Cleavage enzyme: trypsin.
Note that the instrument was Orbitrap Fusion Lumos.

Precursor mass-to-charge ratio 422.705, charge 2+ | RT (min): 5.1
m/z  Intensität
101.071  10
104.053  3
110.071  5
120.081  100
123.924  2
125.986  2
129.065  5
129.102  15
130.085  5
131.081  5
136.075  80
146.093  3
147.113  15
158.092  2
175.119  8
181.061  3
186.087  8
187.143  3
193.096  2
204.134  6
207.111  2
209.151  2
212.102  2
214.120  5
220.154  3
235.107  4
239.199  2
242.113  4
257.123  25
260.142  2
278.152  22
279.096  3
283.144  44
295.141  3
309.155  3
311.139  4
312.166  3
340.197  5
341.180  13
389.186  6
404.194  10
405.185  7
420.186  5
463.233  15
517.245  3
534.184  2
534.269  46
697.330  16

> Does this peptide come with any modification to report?
Negative.

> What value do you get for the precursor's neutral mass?
843.395 Da, the result of (m/z minus 1.00728) times 2.

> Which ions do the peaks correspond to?
imm Q	101.07
imm M	104.05
imm F	120.08
internal AG	129.07
y1-H2O	129.10
y1-NH3	130.09
imm Y	136.08
y1	147.11
internal GQ-CO	158.09
internal GQ	186.09
internal YA-CO	207.11
internal YA	235.11
internal AGQ	257.12
y2-H2O	260.14
y2	278.15
a2	283.14
b2	311.14
y3-NH3	389.19
internal YAGQ	420.19
y4	463.23
y5-NH3	517.25
y5	534.27
y6	697.33

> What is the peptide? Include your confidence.
- FYAGQMK: 0.95

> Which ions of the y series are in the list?
y1, y2, y4, y5 and y6.

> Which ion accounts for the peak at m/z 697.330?
m/z 697.330 corresponds to y6, i.e. the last 6 residues (YAGQMK), charge 1+.

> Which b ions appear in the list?
b2.

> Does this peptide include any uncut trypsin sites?
No missed sites.